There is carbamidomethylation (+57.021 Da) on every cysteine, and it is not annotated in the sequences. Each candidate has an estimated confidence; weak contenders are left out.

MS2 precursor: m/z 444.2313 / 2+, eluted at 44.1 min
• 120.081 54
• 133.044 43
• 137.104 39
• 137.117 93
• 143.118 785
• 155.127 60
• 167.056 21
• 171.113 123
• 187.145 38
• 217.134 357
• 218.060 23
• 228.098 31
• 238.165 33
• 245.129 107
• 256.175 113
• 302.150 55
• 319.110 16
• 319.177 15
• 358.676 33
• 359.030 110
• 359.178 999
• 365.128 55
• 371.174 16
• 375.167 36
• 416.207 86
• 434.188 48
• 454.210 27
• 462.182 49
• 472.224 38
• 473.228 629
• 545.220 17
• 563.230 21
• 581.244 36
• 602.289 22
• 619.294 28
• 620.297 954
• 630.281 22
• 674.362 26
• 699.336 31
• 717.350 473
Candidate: GLPFGCTK[Label:13C(6)15N(2)]
ID confidence: 99%
Modified residues: a heavy SILAC label on K8 | Precursor error: +2.1 ppm | Matched intensity: 90% | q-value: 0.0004 | Measured neutral mass: 886.448 Da | Order taken from the database: G1-L2
Ion assignments: Imm-F = 120.081, Imm-C(cam) = 133.044, y1-H2O = 137.117, a2 = 143.118, y1 = 155.127, b2 = 171.113, int PF-CO = 217.134, int GC = 218.060, y2-H2O = 238.165, int PF = 245.129, y2 = 256.175, int PFG = 302.150, int GCT = 319.110, y6^2+ = 359.178, int FGC = 365.128, y3 = 416.207, int PFGC = 462.182, y4 = 473.228, int PFGCT = 563.230, y5-H2O = 602.289, y5 = 620.297, y6-H2O = 699.336, y6 = 717.350

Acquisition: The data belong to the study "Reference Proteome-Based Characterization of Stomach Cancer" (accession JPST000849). Species sampled: Homo sapiens. Recorded for this sample: strain: SNU-5; material: cells; health: stomach cancer; fraction: fraction 7. Protein cleavage by trypsin. The spectra come from Q Exactive, and fragmentation was by HCD.